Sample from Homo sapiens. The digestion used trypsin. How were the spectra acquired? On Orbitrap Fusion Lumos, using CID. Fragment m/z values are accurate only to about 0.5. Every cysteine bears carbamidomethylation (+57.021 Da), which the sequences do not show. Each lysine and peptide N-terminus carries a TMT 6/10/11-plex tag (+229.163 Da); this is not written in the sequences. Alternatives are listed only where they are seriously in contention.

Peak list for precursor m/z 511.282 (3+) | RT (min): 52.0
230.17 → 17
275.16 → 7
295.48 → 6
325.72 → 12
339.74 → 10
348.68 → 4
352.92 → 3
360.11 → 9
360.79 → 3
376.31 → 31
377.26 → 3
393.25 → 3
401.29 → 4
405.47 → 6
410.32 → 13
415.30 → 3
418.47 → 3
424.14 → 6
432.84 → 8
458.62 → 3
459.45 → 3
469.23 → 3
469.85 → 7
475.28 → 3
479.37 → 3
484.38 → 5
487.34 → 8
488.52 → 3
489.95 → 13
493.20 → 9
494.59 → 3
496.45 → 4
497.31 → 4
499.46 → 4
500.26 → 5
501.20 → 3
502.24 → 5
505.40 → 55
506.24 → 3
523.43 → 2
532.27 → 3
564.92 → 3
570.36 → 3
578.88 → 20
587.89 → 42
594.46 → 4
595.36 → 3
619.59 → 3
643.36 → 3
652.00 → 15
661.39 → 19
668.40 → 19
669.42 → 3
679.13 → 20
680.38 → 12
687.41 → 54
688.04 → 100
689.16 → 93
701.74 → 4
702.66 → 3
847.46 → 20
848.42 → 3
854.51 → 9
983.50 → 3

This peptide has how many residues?
The peptide is 7 residues long.

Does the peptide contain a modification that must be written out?
No.

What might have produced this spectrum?
YREWYEK
Probability correct: 0.99

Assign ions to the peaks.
{"376.31": "y1", "505.40": "y2", "668.40": "y3", "854.51": "y4", "983.50": "y5", "393.25": "b1", "339.74": "b3 2+", "432.84": "b4 2+", "578.88": "b6 2+", "487.34": "y2-H2O", "661.39": "b3-NH3", "847.46": "b4-NH3", "377.26": "y1 isotope", "488.52": "y2-H2O isotope", "506.24": "y2 isotope", "669.42": "y3 isotope", "848.42": "b4-NH3 isotope"}

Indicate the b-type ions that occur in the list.
b1, b3, b4 and b6.

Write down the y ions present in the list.
y1, y2, y3, y4 and y5.

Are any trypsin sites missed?
The count is 1, after R2.

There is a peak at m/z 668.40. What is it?
The peak at m/z 668.40 comes from y3, that is, the last 3 residues (YEK), charge 1+.